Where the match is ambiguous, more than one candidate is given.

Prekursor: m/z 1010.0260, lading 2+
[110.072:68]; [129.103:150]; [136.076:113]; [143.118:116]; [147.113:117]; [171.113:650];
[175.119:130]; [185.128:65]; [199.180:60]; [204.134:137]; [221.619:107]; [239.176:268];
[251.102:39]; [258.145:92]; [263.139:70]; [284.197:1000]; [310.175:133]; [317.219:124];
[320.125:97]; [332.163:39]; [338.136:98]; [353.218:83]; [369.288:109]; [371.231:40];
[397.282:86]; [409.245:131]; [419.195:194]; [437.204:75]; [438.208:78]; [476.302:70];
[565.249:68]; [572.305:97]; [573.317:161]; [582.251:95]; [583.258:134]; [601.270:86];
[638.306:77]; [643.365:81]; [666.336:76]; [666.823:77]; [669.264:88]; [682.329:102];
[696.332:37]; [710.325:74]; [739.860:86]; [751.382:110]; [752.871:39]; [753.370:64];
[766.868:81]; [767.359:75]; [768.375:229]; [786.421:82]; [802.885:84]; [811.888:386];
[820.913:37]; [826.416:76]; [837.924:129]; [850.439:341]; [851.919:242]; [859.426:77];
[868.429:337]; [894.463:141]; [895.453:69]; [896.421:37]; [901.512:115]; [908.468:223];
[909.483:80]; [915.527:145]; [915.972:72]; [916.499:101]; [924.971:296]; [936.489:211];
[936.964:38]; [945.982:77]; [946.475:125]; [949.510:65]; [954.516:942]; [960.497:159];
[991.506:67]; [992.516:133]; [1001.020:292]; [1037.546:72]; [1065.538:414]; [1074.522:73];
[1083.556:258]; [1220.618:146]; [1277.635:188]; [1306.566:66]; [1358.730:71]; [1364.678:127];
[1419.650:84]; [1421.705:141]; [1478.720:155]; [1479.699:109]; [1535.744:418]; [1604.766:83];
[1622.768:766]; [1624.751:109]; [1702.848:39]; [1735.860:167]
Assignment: VALLSGGGSGHEPAHAGFIGKG 0.85 / VALLSGGGSGHEPAHAGFGIKG 0.15
These differ by one swap of neighbours.
Mods: none
Elemental formula: C89H139N27O27
Matched intensity: 57%
Backbone bonds with an ion: 14 of 21
Fragment matches (top candidate): 204.134 (y2), 786.421 (y8), 954.516 (y10), 1083.556 (y11), 1220.618 (y12), 1277.635 (y13), 1364.678 (y14), 1421.705 (y15), 1478.720 (y16), 739.860 (y16++), 1535.744 (y17), 768.375 (y17++), 1622.768 (y18), 811.888 (y18++), 1735.860 (y19), 868.429 (y19++), 924.971 (y20++), 960.497 (y21++), 171.113 (b2), 284.197 (b3), 397.282 (b4), 936.489 (b11), 1065.538 (b12), 908.468 (b20++), 1604.766 (y18-H2O), 802.885 (y18-H2O++), 859.426 (y19-H2O++), 915.972 (y20-H2O++), 143.118 (a2), 369.288 (a4), 1001.020 (precursor-H2O++), 185.128 (int AL), 258.145 (int LSG), 371.231 (int LLSG), 110.072 (immonium H)

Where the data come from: Derived from Homo sapiens. The sample: material: liver tissue; method: LC-MS/MS, Q Exactive HF. Fragmentation was done with HCD.